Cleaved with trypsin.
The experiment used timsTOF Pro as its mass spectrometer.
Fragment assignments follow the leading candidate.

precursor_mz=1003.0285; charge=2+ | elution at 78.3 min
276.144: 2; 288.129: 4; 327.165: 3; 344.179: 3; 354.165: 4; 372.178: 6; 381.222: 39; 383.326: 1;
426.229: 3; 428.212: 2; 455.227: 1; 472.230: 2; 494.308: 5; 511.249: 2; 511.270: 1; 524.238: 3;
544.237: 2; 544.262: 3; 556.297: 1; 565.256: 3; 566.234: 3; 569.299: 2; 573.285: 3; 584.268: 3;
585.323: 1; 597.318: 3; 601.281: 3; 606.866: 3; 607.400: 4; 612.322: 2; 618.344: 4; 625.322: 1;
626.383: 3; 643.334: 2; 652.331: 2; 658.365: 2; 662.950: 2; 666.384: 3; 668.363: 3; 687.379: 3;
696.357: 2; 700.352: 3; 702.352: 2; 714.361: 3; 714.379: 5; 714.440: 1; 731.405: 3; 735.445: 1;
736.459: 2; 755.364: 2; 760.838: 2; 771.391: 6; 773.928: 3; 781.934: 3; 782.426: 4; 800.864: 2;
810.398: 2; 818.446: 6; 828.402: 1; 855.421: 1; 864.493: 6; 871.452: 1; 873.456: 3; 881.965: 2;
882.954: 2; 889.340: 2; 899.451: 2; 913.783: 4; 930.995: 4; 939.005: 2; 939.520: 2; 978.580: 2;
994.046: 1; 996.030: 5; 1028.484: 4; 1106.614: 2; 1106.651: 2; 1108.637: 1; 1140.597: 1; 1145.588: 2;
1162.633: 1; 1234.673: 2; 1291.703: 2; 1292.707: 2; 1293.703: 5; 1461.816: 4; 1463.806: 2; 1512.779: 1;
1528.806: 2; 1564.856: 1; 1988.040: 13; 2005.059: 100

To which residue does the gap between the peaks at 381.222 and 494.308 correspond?
The spacing of 113.086 matches leucine or isoleucine (L/I), whose residue mass is 113.084.

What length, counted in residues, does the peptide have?
Residue count: 19.

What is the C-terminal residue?
K, lysine.

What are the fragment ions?
381.22 is y3; 494.31 is y4; 607.40 is y5; 735.45 is y6; 864.49 is y7; 1106.61 is y9; 1234.67 is y11; 1291.70 is y12; 1461.82 is y14; 731.41 is y14^2; 781.93 is y15^2; 881.97 is y17^2; 372.18 is b3; 544.26 is b5; 601.28 is b6; 714.36 is b7; 771.39 is b8; 828.40 is b9; 899.45 is b10; 1028.48 is b11; 873.46 is y17-NH3^2; 354.17 is b3-H2O; 696.36 is b7-H2O; 810.40 is b9-H2O; 344.18 is a3; 573.29 is a6; 871.45 is a10; 994.05 is prec-H2O^2; 2005.06 is prec; 1292.71 is y12 iso1

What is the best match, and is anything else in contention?
ELEATGLGGAELEQLLPHK
Confidence: 99%

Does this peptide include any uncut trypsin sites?
Count: 0.

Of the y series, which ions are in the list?
y3, y4, y5, y6, y7, y9, y11, y12, y14, y15 and y17.

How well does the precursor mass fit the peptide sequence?
Theoretical m/z 1003.0337; mass error -5.1 ppm.